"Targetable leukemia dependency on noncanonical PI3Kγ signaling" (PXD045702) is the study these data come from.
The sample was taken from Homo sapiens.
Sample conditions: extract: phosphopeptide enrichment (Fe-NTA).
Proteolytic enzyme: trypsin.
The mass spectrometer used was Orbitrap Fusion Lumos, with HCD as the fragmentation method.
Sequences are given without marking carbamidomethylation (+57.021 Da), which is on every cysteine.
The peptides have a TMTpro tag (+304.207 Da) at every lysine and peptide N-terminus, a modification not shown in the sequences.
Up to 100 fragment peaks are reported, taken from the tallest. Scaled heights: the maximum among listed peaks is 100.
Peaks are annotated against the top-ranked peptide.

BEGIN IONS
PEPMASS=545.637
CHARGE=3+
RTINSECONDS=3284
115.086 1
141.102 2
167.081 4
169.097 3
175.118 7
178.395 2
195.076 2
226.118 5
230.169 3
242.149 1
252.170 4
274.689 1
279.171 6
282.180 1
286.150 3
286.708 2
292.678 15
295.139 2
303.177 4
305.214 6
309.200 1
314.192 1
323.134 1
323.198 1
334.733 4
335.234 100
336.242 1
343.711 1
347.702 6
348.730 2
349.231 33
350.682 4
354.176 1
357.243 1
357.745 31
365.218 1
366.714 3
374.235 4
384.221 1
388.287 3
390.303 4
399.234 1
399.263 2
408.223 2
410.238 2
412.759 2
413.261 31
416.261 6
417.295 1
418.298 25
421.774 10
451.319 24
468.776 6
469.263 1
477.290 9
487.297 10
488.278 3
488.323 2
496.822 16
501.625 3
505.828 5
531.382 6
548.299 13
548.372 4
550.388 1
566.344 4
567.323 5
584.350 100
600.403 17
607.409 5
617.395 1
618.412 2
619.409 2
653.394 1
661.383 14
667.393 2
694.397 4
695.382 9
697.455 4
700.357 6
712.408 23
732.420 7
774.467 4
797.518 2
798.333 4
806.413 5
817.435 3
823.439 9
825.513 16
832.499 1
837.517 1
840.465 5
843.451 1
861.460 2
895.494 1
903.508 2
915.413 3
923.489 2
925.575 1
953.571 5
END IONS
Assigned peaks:
y1	175.118
y2	303.177
y3	416.261
y4	487.297
y5	584.350
y5^2+	292.678
y6	712.408
y7	840.465
y8^2+	469.263
b1	418.298
b2	531.382
b5	923.489
y2-NH3	286.150
y3-NH3	399.234
y5-NH3	567.323
y6-NH3	695.382
y7-NH3	823.439
b3-H3PO4	600.403
b4-H3PO4	697.455
b5-H3PO4	825.513
b6-H3PO4	953.571
a1	390.303
a5	895.494
int(PAL)	282.180
int(PQQ)	354.176
int(QPAL)	410.238
tag ion	305.214
Peptide: LLS[Phospho]PQQPALQR
Match confidence: confident
PTMs: phosphorylation on S3; Explained intensity: 39%; Cleavages seen: 10 of 10; Protein's organism: Homo sapiens; Measured neutral mass: 1633.889 Da